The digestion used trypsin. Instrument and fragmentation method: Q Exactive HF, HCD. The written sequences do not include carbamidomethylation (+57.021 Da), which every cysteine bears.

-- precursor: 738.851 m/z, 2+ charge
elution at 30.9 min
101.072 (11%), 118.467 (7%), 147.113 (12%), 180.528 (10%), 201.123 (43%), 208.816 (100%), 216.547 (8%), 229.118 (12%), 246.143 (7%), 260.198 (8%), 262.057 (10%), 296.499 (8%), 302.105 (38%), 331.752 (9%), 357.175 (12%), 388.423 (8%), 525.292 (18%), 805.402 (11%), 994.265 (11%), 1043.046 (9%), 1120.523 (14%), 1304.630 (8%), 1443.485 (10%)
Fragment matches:
y1 +K 147.11
y2 +L 260.20
y7 805.40
y10 +NSN 1120.52
b2 +DI 229.12
b3 +Q 357.18
a2 201.12
imm. Q 101.07
ID: DIQNSNNSSEQLK
Certainty: 0.90
PTMs: none | Explained intensity: 32% | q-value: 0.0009 | Protein's organism: Liquorilactobacillus hordei | Precursor neutral mass: 1475.687 Da | Order taken from the database: D1-I2, N4-N6, N7-Q11